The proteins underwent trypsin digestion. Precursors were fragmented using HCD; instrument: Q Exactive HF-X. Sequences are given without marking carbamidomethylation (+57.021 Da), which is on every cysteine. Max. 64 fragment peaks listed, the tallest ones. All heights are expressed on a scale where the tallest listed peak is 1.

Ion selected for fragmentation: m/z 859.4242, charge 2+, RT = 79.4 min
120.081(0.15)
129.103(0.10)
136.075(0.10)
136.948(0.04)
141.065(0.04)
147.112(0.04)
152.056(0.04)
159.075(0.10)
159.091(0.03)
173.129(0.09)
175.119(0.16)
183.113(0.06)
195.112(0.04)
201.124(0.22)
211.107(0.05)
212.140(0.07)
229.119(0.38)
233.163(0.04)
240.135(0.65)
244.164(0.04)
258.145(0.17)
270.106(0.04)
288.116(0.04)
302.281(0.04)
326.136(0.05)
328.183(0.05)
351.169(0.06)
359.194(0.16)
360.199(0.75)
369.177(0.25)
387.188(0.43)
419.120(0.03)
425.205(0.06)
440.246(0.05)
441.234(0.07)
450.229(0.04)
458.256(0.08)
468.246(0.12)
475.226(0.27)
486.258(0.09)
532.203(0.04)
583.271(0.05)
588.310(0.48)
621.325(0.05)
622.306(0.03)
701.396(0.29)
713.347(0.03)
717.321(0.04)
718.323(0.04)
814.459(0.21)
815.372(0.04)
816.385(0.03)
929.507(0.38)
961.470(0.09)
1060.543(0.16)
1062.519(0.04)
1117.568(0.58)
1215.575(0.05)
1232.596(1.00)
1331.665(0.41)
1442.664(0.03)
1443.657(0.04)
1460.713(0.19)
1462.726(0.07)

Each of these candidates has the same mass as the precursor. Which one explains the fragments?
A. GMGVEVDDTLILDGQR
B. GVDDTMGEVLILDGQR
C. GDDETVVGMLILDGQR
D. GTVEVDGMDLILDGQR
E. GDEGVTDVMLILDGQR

D
The b and y ion matches total 5 for A, 5 for B, 5 for C, 15 for D and 5 for E.

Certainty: high, 99%
Marked peaks: [(175.119, "y(1)"), (360.199, "y(3)"), (475.226, "y(4)"), (588.310, "y(5)"), (701.396, "y(6)"), (929.507, "y(8)"), (1060.543, "y(9)"), (1117.568, "y(10)"), (1232.596, "y(11)"), (1331.665, "y(12)"), (1460.713, "y(13)"), (159.075, "b(2)"), (258.145, "b(3)"), (387.188, "b(4)"), (486.258, "b(5)"), (1215.575, "y(11)-NH3"), (141.065, "b(2)-H2O"), (240.135, "b(3)-H2O"), (369.177, "b(4)-H2O"), (468.246, "b(5)-H2O"), (583.271, "b(6)-H2O"), (359.194, "a(4)"), (173.129, "int. TV-CO"), (183.113, "int. TV-H2O"), (201.124, "int. TV"), (211.107, "int. VE-H2O"), (229.119, "int. VE")]